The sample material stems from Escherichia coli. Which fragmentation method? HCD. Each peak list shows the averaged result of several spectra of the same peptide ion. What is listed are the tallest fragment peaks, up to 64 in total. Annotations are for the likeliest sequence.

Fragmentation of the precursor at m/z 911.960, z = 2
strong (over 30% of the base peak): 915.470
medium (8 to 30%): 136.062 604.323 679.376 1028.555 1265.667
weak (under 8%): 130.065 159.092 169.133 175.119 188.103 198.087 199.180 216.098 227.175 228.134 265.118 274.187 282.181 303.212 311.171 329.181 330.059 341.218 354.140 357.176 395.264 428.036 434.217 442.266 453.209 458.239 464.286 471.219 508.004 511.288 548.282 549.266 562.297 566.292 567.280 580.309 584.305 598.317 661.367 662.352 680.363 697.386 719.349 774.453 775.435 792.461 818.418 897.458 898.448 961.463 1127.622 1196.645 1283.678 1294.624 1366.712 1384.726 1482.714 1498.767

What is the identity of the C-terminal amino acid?
R = arginine.

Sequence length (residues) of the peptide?
16 amino acid residues.

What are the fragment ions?
| m/z | ion |
|---|---|
| 175.119 | y1 +R |
| 274.187 | y2 +V |
| 434.217 | y3 +C(cam) |
| 604.323 | y5 +GL |
| 719.349 | y6 +D |
| 818.418 | y7 +V |
| 915.470 | y8 +P |
| 458.239 | y8(2+) |
| 1028.555 | y9 +I |
| 1127.622 | y10 +V |
| 1294.624 | y11 +S(ph) |
| 1482.714 | y13 +TS |
| 227.175 | b2 +IL |
| 341.218 | b3 +N |
| 442.266 | b4 +T |
| 897.458 | y8-18 |
| 898.448 | y8-17 |
| 1196.645 | y11-98 |
| 1283.678 | y12-98 |
| 1384.726 | y13-98 |
| 1498.767 | y14-98 |
| 511.288 | b5-18 |
| 598.317 | b6-98 |
| 697.386 | b7-98 |
| 199.180 | a2 |
| 188.103 | internal NT-28 |
| 198.087 | internal NT-18 |
| 216.098 | internal NT |
| 228.134 | internal LN |
| 311.171 | internal LNT-18 |
| 329.181 | internal LNT |

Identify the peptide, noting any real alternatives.
- ILNTSS(ph)VIPVDGLC(cam)VR - good, 95%

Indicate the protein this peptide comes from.
Aspartate-semialdehyde dehydrogenase (asd, P0A9Q9), residues 252 to 267.